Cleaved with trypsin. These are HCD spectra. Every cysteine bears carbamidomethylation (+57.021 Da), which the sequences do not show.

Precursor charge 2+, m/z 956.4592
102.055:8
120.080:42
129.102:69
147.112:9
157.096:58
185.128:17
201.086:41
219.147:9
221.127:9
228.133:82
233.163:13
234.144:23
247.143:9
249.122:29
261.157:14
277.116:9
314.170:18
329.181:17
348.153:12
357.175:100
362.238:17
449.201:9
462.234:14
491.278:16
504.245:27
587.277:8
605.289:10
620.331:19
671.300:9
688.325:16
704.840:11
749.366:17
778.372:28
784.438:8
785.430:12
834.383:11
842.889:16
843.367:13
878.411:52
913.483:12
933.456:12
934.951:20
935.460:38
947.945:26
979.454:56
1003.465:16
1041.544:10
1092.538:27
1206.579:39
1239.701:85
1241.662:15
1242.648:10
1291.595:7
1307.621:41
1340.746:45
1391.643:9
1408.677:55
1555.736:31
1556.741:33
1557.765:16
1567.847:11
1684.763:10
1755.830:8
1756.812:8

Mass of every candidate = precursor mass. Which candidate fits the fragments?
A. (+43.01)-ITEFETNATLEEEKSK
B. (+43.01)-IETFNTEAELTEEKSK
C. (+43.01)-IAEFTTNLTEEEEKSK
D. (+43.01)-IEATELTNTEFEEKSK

C, peptide (+43.01)-IAEFTTNLTEEEEKSK. Matched b and y fragment ions: 9 for A, 8 for B, 24 for C and 12 for D.

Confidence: very high, 99%
Peak assignments: 102.055 -> imm. E, 120.080 -> imm. F, 129.102 -> a1, 147.112 -> y1, 157.096 -> b1, 201.086 -> int. AE, 221.127 -> int. FT-CO, 228.133 -> b2, 234.144 -> y2, 249.122 -> int. FT, 277.116 -> int. EF, 329.181 -> a3, 348.153 -> int. AEF, 357.175 -> b3, 362.238 -> y3, 449.201 -> int. AEFT, 491.278 -> y4, 504.245 -> b4, 587.277 -> b5-H2O, 605.289 -> b5, 620.331 -> y5, 688.325 -> b6-H2O, 704.840 -> y12++, 749.366 -> y6, 778.372 -> y13++, 834.383 -> y14-NH3++, 842.889 -> y14++, 878.411 -> y7, 933.456 -> b8, 947.945 -> precursor-NH3++, 979.454 -> y8, 1092.538 -> y9, 1206.579 -> y10, 1307.621 -> y11, 1391.643 -> y12-NH3, 1408.677 -> y12, 1555.736 -> y13, 1556.741 -> y13 isotope, 1684.763 -> y14, 1755.830 -> y15